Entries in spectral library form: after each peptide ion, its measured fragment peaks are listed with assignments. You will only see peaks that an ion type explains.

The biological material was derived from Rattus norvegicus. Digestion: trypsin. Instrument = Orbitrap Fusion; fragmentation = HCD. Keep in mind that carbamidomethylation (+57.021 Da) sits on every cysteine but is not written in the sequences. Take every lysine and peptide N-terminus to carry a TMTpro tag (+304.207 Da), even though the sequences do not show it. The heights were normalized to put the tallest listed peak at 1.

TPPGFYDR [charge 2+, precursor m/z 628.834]
[
175.119,1.00 [y1];
406.262,0.53 [b1];
305.214,0.28 [cleaved tag];
851.404,0.18 [y7];
120.081,0.16 [imm. F];
136.076,0.16 [imm. Y];
677.292,0.14 [internal-PPGFYD];
378.267,0.13 [a1];
158.092,0.11 [y1-NH3];
273.119,0.10 [y2-NH3];
657.388,0.09 [b4];
834.379,0.09 [y7-NH3];
399.202,0.09 [internal-PPGF];
302.150,0.06 [internal-PGF];
252.134,0.06 [internal-PPG];
290.145,0.05 [y2];
562.265,0.05 [internal-PPGFY];
754.350,0.05 [y6]
]
Reliability: secure, 98%

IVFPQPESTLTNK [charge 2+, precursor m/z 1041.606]
[
418.298,1.00 [b1];
517.366,0.86 [b2];
664.435,0.55 [b3];
305.214,0.49 [cleaved tag];
390.303,0.38 [a1];
1193.668,0.33 [y8];
451.320,0.27 [y1];
666.410,0.25 [y3];
565.363,0.18 [y2];
636.440,0.17 [a3];
1418.779,0.16 [y10];
889.546,0.15 [b5];
967.574,0.11 [y6];
226.118,0.10 [internal-PQ];
779.494,0.10 [y4];
489.371,0.09 [a2];
880.541,0.06 [y5];
1175.657,0.05 [y8-H2O];
1565.848,0.05 [y11];
861.551,0.04 [a5];
452.214,0.04 [internal-PQPE];
227.102,0.03 [internal-PE];
1664.918,0.03 [y12];
1304.703,0.03 [y9-NH3];
314.135,0.03 [internal-PES];
1303.716,0.03 [b9];
199.107,0.02 [internal-PE-CO];
597.338,0.02 [y8^2+];
120.081,0.02 [imm. F];
415.182,0.02 [internal-PEST];
761.487,0.02 [b4];
245.128,0.02 [internal-FP]
]
Reliability: secure, 99%

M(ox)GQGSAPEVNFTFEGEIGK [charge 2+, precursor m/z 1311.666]
[
508.341,1.00 [y2];
788.421,0.56 [b6-CH4SO];
621.425,0.45 [y3];
807.489,0.44 [y5];
717.384,0.43 [b5-CH4SO];
852.419,0.40 [b6];
451.319,0.38 [y1];
781.382,0.29 [b5];
305.214,0.28 [cleaved tag];
452.249,0.23 [b1];
573.331,0.22 [b3-CH4SO];
936.531,0.21 [y6];
1083.599,0.19 [y7];
1014.516,0.18 [b8-CH4SO];
637.329,0.16 [b3];
1279.671,0.15 [prec-CH4SO^2+];
1184.646,0.13 [y8];
630.352,0.13 [b4-CH4SO];
227.102,0.13 [internal-PE];
824.425,0.12 [a6];
750.467,0.10 [y4];
1227.627,0.10 [b10-CH4SO];
1770.920,0.10 [y13];
326.171,0.10 [internal-PEV];
1113.585,0.10 [b9-CH4SO];
445.272,0.09 [b2-CH4SO];
440.213,0.09 [internal-PEVN];
694.350,0.09 [b4];
1445.758,0.08 [y10];
1078.515,0.08 [b8];
834.409,0.08 [b6-H2O];
509.271,0.07 [b2];
1331.714,0.07 [y9];
1177.582,0.06 [b9];
753.387,0.06 [a5];
609.334,0.06 [a3];
918.521,0.06 [y6-H2O];
587.282,0.05 [internal-PEVNF];
763.373,0.04 [b5-H2O];
732.455,0.04 [y4-H2O];
277.118,0.03 [internal-FE]
]
Reliability: secure, 99%

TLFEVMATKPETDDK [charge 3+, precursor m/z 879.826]
[
451.320,1.00 [y1];
305.214,0.80 [cleaved tag];
1008.516,0.70 [y6];
795.457,0.47 [b4];
406.262,0.46 [b1];
894.524,0.37 [b5];
666.414,0.33 [b3];
566.347,0.29 [y2];
519.346,0.26 [b2];
1025.565,0.24 [b6];
1096.602,0.19 [b7];
120.081,0.17 [imm. F];
815.479,0.17 [b9^2+];
782.422,0.13 [y4];
378.267,0.10 [a1];
990.506,0.09 [y6-H2O];
681.373,0.08 [y3];
767.463,0.08 [a4];
534.357,0.07 [internal-TK];
491.352,0.06 [a2];
866.529,0.06 [a5];
911.465,0.06 [y5];
605.393,0.06 [internal-ATK];
638.420,0.05 [a3];
720.912,0.05 [y7^2+];
227.103,0.05 [internal-PE];
1197.647,0.05 [b8]
]
Reliability: secure, 99%